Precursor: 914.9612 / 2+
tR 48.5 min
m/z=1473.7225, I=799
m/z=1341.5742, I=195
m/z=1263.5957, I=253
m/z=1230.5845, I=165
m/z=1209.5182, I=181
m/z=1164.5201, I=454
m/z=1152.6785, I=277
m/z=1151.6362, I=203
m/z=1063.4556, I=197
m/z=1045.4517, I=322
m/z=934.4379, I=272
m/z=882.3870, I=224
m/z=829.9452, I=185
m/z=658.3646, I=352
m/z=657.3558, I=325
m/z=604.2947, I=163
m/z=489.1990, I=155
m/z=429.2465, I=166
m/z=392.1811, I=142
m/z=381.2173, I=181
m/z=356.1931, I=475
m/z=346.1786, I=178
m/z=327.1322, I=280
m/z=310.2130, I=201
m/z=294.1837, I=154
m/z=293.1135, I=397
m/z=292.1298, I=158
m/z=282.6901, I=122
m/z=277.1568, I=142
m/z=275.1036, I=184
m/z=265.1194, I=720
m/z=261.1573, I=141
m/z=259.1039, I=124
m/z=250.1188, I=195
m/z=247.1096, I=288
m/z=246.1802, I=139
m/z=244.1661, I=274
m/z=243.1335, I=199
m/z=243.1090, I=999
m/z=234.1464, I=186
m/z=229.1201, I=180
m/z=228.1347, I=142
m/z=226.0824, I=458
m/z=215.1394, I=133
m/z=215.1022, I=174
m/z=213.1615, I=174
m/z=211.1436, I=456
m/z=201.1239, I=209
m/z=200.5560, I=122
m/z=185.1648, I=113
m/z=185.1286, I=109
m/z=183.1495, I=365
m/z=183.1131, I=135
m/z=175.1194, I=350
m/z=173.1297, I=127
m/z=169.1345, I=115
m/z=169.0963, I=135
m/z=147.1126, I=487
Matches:
1. NQLPLVTEFNDENAPK, very high, 99%
Mods: none | Calculated monoisotopic mass: 1827.9003 Da | Share of listed intensity explained: 33% | Bond coverage: 7 of 15 | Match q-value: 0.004
Annotation:
243.1090 b2+
1473.7225 y13+
147.1126 y1+
356.1931 b3+
226.0824 b2-NH3+
1164.5201 y10+
1045.4517 y9-H2O+
244.1661 y2+
1263.5957 y11+
310.2130 internal-PLV
429.2465 y4+

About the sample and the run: Experimental condition: organism: Pseudodiploria strigosa; material: coral nubbin (tissue with skeleton). Proteins were cut into peptides with trypsin. Mass spectrometer: Orbitrap Fusion Lumos.